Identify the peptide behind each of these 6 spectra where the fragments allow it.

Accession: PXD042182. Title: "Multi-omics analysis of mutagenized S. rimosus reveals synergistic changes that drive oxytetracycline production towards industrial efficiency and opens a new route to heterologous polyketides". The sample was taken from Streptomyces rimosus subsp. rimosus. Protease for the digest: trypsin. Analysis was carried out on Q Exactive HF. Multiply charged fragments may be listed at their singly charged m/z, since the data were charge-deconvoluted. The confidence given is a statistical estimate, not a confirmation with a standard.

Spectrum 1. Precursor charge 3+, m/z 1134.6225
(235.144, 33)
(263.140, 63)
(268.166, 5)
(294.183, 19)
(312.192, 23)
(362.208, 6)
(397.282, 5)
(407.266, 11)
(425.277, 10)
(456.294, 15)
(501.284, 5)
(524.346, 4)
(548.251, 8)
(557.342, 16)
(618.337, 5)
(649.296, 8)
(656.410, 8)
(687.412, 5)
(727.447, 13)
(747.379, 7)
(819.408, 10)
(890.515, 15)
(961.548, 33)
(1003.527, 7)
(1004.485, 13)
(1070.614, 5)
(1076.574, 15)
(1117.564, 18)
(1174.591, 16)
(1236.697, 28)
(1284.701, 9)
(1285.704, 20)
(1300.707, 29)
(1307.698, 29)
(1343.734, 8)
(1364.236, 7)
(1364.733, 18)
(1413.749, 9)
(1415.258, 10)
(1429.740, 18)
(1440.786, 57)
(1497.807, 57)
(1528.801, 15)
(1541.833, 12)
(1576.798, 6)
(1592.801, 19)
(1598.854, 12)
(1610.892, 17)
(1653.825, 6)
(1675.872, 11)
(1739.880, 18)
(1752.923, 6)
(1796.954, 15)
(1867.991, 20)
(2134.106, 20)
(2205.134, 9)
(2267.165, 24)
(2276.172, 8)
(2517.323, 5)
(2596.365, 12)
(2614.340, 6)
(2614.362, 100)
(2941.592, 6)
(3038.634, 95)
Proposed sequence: VYVPLTLPGLAAAHEAGELGPGPLDAYAVTPALR isolated at M+2 [99%]
Modified residues: none
Calculated monoisotopic mass: 3398.8238 Da
Observed mass: 3400.846 Da (M+2 peak)
Order not shown by the fragments: V1-Y2, L5-T6, G9-A11, H14-E15, G17-E18, G22-L24, P31-R34
Ions assigned: 235.144 a2+ | 263.140 b2+ | 268.166 int(LPG) | 294.183 int(PLT-H2O) | 312.192 int(PLT) | 362.208 b3+ | 425.277 int(PLTL) | 456.294 y4+ | 557.342 y5+ | 656.410 y6+ | 727.447 y7+ | 890.515 y8+ | 961.548 y9+ | 1076.574 y10+ | 1307.698 y27++ | 1343.734 y13+ | 1364.236 y28++ | 1364.733 y28++ isotope | 1440.786 y14+ | 1497.807 y15+ | 1610.892 y16+ | 1796.954 y18+ | 1867.991 y19+ | 2134.106 y21+ | 2205.134 y22+ | 2276.172 y23+ | 2517.323 y26+ | 2596.365 y27-H2O+ | 2614.362 y27+ | 2941.592 y30+ | 3038.634 y31+

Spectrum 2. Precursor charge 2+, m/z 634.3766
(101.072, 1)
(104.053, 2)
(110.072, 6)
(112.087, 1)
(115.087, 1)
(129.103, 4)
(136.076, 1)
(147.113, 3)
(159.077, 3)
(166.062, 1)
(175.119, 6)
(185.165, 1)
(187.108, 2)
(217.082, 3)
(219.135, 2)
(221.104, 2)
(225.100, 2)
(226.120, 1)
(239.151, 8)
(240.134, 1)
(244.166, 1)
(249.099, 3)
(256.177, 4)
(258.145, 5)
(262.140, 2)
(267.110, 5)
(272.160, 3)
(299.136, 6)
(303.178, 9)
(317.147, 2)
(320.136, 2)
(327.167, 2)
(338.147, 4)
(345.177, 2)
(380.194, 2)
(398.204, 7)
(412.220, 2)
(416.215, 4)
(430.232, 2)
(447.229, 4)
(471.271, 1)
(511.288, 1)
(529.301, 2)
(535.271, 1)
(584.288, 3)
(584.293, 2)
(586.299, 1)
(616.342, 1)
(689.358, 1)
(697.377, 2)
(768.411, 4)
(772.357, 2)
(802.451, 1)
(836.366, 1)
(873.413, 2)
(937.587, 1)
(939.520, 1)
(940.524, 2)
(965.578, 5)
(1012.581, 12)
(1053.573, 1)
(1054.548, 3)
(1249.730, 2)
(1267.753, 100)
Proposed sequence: VRPLLAVSEQR [99%]
Modified residues: none
Calculated monoisotopic mass: 1266.7408 Da
Precursor mass error: -1.7 ppm
Observed mass: 1266.739 Da
Order not shown by the fragments: V1-R2, P3-L4, A6-E9
Ions assigned: 101.072 imm Q | 112.087 imm R-NH3 | 175.119 y1+ | 239.151 b2-NH3+ | 256.177 b2+ | 303.178 y2+ | 689.358 y6+ | 802.451 y7+ | 937.587 a9+ | 965.578 b9+ | 1012.581 y9+ | 1267.753 precursor+

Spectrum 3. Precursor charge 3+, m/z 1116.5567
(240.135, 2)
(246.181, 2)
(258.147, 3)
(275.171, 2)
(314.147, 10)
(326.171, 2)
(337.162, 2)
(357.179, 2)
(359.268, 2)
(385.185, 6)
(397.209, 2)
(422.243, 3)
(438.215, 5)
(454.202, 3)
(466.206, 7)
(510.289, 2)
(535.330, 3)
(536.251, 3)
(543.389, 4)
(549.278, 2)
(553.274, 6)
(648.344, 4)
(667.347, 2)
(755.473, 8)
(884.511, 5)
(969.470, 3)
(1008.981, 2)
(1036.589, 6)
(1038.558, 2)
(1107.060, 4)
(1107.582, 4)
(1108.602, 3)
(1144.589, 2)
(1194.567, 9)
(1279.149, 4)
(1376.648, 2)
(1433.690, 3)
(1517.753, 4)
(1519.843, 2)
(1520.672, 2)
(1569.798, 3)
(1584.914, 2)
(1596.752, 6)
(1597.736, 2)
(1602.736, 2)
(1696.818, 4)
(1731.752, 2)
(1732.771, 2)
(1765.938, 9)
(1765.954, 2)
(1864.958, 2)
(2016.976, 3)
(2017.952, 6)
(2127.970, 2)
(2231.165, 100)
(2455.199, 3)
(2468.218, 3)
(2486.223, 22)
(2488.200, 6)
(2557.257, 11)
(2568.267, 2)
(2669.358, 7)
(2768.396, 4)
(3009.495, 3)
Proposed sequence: AHQ[Deamidated]AGLTVISVMGTDELHVAGDWRPVFPEGR isolated at M+1 [40%]; else AHQAGLTVISVMGTDELHVAGDWRPVFPEGR isolated at M+2 [10%]
The 1 Da shift has two readings: isotope or deamidation.
Observed mass: 3346.648 Da (M+1 peak)
Ions assigned for the first candidate: 438.215 a5+ | 466.206 b5+ | 1569.798 y29++ | 1864.958 y16+ | 2455.199 y22+ | 2568.267 y23+ | 2768.396 y25+

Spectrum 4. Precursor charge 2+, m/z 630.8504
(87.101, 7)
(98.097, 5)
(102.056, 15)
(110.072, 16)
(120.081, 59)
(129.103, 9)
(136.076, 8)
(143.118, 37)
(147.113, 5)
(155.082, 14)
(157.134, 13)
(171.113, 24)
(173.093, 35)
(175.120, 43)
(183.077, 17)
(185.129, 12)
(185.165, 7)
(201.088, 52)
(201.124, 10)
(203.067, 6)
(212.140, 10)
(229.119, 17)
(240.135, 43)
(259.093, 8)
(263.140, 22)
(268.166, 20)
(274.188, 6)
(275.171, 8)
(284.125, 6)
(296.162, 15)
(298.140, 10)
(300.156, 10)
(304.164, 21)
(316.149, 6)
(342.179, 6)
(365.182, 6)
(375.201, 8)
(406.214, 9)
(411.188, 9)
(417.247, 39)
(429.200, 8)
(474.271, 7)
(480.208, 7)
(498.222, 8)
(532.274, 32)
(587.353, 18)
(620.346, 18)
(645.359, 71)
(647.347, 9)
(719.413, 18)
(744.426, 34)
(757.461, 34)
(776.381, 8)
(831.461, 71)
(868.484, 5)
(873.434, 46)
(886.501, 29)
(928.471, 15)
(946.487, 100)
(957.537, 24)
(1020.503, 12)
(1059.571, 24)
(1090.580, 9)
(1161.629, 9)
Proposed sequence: AVEEIVTLMGAK [85%]
Modified residues: none
Calculated monoisotopic mass: 1259.6795 Da
Precursor mass error: +5.3 ppm
Observed mass: 1259.686 Da
Order not shown by the fragments: A1-V2, T7-L8, G10-A11
Ions assigned: 102.056 imm E | 129.103 y1-H2O+ | 143.118 a2+ | 147.113 y1+ | 171.113 b2+ | 201.124 y2-NH3+ | 275.171 y3+ | 300.156 b3+ | 406.214 y4+ | 411.188 b4-H2O+ | 429.200 b4+ | 620.346 y6+ | 719.413 y7+ | 1090.580 y10+

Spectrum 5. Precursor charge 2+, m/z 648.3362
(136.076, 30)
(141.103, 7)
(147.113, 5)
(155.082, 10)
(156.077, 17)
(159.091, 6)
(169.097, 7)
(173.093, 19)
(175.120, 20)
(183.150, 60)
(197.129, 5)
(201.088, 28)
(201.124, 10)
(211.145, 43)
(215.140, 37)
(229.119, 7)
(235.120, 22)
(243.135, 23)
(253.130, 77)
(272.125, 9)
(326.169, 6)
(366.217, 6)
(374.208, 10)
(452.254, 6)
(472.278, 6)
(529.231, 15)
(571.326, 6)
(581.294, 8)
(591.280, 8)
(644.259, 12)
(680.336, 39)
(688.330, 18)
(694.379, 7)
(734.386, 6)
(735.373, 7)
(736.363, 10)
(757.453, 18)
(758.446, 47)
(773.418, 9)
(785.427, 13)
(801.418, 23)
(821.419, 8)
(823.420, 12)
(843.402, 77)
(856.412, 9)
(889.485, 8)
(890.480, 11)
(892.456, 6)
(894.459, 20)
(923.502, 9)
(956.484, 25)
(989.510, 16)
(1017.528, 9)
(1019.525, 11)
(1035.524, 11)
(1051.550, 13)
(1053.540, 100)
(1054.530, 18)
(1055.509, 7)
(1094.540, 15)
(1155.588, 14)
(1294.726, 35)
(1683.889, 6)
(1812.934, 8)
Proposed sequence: LEPLYGQELPH [99%]
Modified residues: none
Calculated monoisotopic mass: 1294.6558 Da
Precursor mass error: +1.6 ppm
Observed mass: 1294.658 Da
Order not shown by the fragments: L1-E2, G6-Q7
Ions assigned: 136.076 imm Y | 156.077 y1+ | 215.140 a2+ | 235.120 y2-H2O+ | 243.135 b2+ | 253.130 y2+ | 366.217 y3+ | 374.208 int(PLY) | 680.336 y6+ | 688.330 int(PLYGQE) | 773.418 a7+ | 801.418 b7+ | 843.402 y7+ | 956.484 y8+ | 1035.524 y9-H2O+ | 1053.540 y9+

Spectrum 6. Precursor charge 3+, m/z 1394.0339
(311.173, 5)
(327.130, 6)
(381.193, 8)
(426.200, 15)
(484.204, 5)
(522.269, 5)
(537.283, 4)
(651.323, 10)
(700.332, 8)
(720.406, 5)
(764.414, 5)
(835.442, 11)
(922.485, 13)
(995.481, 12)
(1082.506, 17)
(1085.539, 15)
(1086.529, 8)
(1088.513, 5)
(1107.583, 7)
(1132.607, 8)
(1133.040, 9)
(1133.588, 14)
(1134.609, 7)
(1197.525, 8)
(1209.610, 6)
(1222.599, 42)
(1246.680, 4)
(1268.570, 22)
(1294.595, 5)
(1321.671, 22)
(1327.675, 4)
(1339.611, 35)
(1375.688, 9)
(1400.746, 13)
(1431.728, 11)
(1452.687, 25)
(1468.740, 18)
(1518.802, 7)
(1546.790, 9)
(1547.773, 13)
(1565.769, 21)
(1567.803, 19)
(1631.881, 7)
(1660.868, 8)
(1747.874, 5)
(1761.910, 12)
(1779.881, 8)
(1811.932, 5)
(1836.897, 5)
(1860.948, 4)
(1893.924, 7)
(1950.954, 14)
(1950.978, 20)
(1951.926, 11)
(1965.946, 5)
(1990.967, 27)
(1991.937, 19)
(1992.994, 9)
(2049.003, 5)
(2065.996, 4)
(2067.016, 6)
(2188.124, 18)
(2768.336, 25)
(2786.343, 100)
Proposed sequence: AAVEADPVNPEYVVHALDALLPDNVILAADSGSAANWYAR isolated at M+2 [55%]
Observed mass: 4179.080 Da (M+2 peak)
Ions assigned: 311.173 int(PVN) | 327.130 int(PDN) | 426.200 int(DPVN) | 700.332 int(PVNPEY) | 995.481 y9+ | 1082.506 y10+ | 1197.525 y11+ | 1268.570 y12+ | 1339.611 y13+ | 1452.687 y14+ | 1547.773 y15-H2O+ | 1565.769 y15+ | 1893.924 y18+ | 1990.967 y19+ | 2188.124 b21+